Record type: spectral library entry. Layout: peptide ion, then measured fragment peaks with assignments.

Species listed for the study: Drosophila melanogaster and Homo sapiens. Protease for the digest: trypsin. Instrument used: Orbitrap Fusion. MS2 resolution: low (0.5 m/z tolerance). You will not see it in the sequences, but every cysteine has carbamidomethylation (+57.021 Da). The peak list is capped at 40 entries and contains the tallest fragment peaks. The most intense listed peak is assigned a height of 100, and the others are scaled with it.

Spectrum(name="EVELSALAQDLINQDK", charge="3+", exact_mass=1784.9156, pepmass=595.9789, masses=np.array([120.0, 136.1, 147.1, 183.1, 197.1, 199.1, 200.1, 201.1, 211.2, 228.1, 229.1, 244.0, 262.1, 340.2, 358.1, 395.1, 398.1, 437.1, 471.0, 478.2, 498.2, 504.2, 505.2, 559.0, 586.5, 587.4, 611.1, 617.3, 618.2, 638.3, 660.0, 660.9, 699.4, 730.3, 742.2, 743.3, 845.4, 846.4, 963.5, 1044.4]), heights=np.array([81, 80, 32, 75, 34, 42, 67, 97, 45, 35, 50, 42, 34, 43, 33, 33, 35, 32, 45, 46, 35, 85, 36, 44, 42, 41, 47, 100, 48, 35, 43, 35, 41, 43, 36, 84, 77, 38, 33, 36]), annotation=["", "", "y1", "", "", "", "", "a2", "", "", "b2", "", "y2", "", "b3", "", "", "", "", "", "", "y4", "y4 iso1", "", "", "", "", "y5", "y5 iso1", "", "", "", "", "y6", "", "", "y7", "y7 iso1", "", "y9"])
Posterior probability: 99%

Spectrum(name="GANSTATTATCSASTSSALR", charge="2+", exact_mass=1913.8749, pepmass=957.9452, masses=np.array([175.0, 202.0, 281.9, 329.9, 343.1, 395.1, 396.0, 413.0, 414.1, 439.0, 466.0, 467.1, 484.1, 485.1, 496.9, 567.1, 585.1, 634.2, 651.1, 669.2, 687.1, 721.3, 722.2, 739.2, 740.0, 778.1, 792.1, 793.2, 860.4, 868.8, 879.3, 940.2, 1039.4, 1040.4, 1140.4, 1141.4, 1211.4, 1212.4, 1312.3, 1413.6]), heights=np.array([23, 13, 13, 14, 13, 18, 22, 23, 14, 15, 14, 26, 33, 17, 13, 16, 15, 21, 14, 18, 13, 35, 19, 21, 14, 13, 36, 22, 17, 18, 54, 19, 74, 20, 100, 33, 79, 26, 16, 25]), annotation=["y1", "", "", "b4", "", "", "", "b5-H2O", "", "", "", "", "b6-H2O", "", "", "", "b7-H2O", "y6", "", "", "b8-NH3", "y7", "y7 iso1", "", "", "", "y8", "y8 iso1", "", "", "y9", "", "y10", "y10 iso1", "y11", "y11 iso1", "y12", "y12 iso1", "", "y14"])
Posterior probability: 99%

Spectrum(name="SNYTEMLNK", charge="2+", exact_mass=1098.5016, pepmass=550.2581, masses=np.array([120.1, 129.1, 130.2, 136.1, 147.1, 157.1, 159.1, 167.1, 169.2, 173.2, 174.1, 175.1, 185.1, 187.2, 201.2, 202.1, 217.2, 226.2, 228.2, 244.1, 261.2, 320.1, 374.2, 421.3, 431.1, 505.2, 506.2, 541.5, 602.4, 604.3, 634.2, 635.3, 653.3, 710.5, 735.3, 736.3, 759.3, 898.3, 899.3, 900.3]), heights=np.array([25, 88, 34, 68, 48, 36, 21, 20, 21, 61, 20, 40, 37, 19, 34, 100, 21, 26, 19, 24, 61, 23, 30, 27, 21, 44, 28, 26, 20, 20, 56, 21, 23, 27, 71, 32, 20, 64, 30, 32]), annotation=["", "y1-H2O", "", "Y immonium", "y1", "", "", "", "", "", "", "", "", "", "", "b2", "", "", "", "y2-NH3", "y2", "", "y3", "", "", "y4", "", "precursor-H2O 2+", "", "", "y5", "y5 iso1", "", "", "y6", "y6 iso1", "", "y7", "y7 iso1", ""])
Posterior probability: 99%

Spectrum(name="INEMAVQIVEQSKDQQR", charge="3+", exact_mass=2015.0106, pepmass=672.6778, masses=np.array([129.1, 136.1, 175.1, 183.0, 185.1, 211.1, 226.1, 228.1, 244.0, 286.1, 340.1, 357.1, 365.8, 369.1, 395.2, 431.2, 446.2, 503.2, 517.1, 546.2, 559.3, 587.3, 615.8, 634.2, 655.4, 663.4, 664.3, 679.9, 729.4, 730.3, 764.9, 830.4, 847.3, 886.4, 894.9, 895.9, 943.2, 952.1, 1018.4, 1117.4]), heights=np.array([38, 19, 31, 24, 19, 24, 22, 63, 23, 18, 28, 34, 28, 33, 30, 34, 19, 30, 18, 18, 29, 21, 40, 23, 19, 36, 44, 52, 59, 20, 100, 59, 46, 25, 79, 18, 18, 71, 40, 47]), annotation=["", "", "y1", "", "", "b2-NH3", "", "b2", "", "y2-NH3", "b3-NH3", "b3", "", "", "", "y3", "", "", "", "y4", "b5 or y9 2+", "", "y10 2+", "", "", "", "", "y11 2+", "y12 2+", "", "y13 2+", "y14 2+", "", "", "y15 2+", "", "", "y16 2+", "y8", "y9"])
Posterior probability: 99%